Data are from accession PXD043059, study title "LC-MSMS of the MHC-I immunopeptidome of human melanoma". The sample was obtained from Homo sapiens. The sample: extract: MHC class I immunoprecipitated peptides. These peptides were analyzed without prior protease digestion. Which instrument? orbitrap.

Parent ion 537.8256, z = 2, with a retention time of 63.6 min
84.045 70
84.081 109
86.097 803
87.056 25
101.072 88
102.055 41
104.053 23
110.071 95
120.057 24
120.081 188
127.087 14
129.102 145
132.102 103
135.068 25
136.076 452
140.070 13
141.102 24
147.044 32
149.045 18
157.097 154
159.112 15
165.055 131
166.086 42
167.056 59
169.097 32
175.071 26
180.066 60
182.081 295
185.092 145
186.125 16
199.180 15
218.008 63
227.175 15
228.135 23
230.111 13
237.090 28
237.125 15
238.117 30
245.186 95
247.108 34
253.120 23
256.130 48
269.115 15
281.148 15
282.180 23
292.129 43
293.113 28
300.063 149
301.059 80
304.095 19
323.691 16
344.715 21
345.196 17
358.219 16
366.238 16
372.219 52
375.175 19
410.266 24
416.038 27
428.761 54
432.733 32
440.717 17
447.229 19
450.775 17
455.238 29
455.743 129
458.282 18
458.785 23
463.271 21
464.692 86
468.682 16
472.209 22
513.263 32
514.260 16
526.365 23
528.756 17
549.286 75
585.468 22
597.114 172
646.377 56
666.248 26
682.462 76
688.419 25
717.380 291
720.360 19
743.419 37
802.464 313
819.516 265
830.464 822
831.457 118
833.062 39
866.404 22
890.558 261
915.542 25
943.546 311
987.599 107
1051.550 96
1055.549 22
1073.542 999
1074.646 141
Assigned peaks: 86.097: immonium L/I, 110.071: immonium H, 132.102: y1, 141.102: int. PA-28, 157.097: a2, 169.097: int. PA, 185.092: b2, 227.175: y2-18, 228.135: a3, 238.117: b3-18, 245.186: y2, 256.130: b3, 282.180: int. PAL, 375.175: b4-18, 410.266: y7^2+, 463.271: b9-18^2+, 526.365: y5, 549.286: b5, 682.462: y6, 717.380: b7, 802.464: a8, 819.516: y7, 830.464: b8, 890.558: y8, 943.546: b9, 1074.646: precursor
Putative IDs: {"SPAHRPALLL": 0.99}
PTMs: none
Calculated mass: 1073.6346 Da
Bonds covered: 7 of 9
Observed mass: 1073.637 Da
Stretches of unproven order: S1-P2, P6-A7